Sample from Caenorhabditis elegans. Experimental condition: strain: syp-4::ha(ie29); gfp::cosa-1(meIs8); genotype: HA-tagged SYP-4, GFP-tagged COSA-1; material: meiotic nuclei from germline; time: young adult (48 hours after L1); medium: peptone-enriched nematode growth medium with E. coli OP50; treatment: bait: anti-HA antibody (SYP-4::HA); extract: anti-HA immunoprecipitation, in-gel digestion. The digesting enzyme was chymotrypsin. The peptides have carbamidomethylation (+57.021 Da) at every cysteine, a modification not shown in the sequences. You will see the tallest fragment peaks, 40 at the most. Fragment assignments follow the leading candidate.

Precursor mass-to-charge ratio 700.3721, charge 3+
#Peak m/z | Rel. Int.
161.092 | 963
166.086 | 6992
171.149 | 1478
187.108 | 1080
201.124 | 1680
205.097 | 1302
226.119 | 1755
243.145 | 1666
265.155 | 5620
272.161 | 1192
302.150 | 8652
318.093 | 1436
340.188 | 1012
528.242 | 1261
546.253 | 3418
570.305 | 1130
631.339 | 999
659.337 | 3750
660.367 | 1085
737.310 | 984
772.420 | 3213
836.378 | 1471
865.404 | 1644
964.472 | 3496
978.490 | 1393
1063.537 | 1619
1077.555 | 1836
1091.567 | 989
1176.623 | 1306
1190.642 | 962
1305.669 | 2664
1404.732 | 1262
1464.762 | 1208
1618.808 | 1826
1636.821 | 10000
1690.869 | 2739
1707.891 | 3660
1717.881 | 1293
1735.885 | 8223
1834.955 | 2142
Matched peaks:
- y1, 166.086
- y2, 265.155
- b5, 546.253
- b6, 659.337
- b7, 772.420
- b12(2+), 660.367
- b15, 1636.821
- b16, 1735.885
- b17, 1834.955
- b5-H2O, 528.242
- b15-H2O, 1618.808
- b16-H2O, 1717.881
- a2, 161.092
- a6, 631.339
- a16, 1707.891
- int. NK, 243.145
- int. SDD, 318.093
Suggested sequence: TSNKDIIKKAGYSDDVVVF, strong, 90%
Modified residues: none; Explained intensity: 57%; Taxon: Caenorhabditis elegans